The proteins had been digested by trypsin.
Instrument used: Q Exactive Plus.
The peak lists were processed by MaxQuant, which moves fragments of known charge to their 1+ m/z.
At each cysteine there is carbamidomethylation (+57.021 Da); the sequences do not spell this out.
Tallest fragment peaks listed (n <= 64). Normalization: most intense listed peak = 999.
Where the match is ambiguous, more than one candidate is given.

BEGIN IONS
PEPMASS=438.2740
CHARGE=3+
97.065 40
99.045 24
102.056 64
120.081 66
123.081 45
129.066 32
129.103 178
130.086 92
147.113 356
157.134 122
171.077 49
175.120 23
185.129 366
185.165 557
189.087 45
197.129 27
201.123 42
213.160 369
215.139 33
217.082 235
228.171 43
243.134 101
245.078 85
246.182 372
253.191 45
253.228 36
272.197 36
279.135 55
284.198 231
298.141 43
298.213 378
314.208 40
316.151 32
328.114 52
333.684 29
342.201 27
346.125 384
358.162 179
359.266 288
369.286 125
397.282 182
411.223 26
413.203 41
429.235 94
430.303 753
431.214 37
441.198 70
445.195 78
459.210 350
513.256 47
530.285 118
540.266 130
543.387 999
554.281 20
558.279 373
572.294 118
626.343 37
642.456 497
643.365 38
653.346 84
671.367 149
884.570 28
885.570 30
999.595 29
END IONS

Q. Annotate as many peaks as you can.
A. 147.113 -> y1 +K; 246.182 -> y2 +V; 359.266 -> y3 +L; 430.303 -> y4 +A; 543.387 -> y5 +I; 272.197 -> y5^2; 642.456 -> y6 +V; 213.160 -> b2 +LV; 314.208 -> b3 +T; 429.235 -> b4 +D; 558.279 -> b5 +E; 671.367 -> b6 +L; 129.103 -> y1-H2O; 130.086 -> y1-NH3; 228.171 -> y2-H2O; 411.223 -> b4-H2O; 540.266 -> b5-H2O; 653.346 -> b6-H2O; 185.165 -> a2; 530.285 -> a5; 643.365 -> a6; 157.134 -> internal IA-CO; 185.129 -> internal IA; 189.087 -> internal TD-CO; 201.123 -> internal VT; 215.139 -> internal EL-CO; 217.082 -> internal TD; 243.134 -> internal EL; 245.078 -> internal DE; 284.198 -> internal VIA; 298.141 -> internal VTD-H2O; 298.213 -> internal IAL; 316.151 -> internal VTD; 328.114 -> internal TDE-H2O; 342.201 -> internal ELV; 346.125 -> internal TDE; 358.162 -> internal DEL; 397.282 -> internal LVIA; 445.195 -> internal VTDE; 459.210 -> internal TDEL; 102.056 -> immonium E

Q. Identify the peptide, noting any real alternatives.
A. LVTDELVIALVK
Match probability: 99%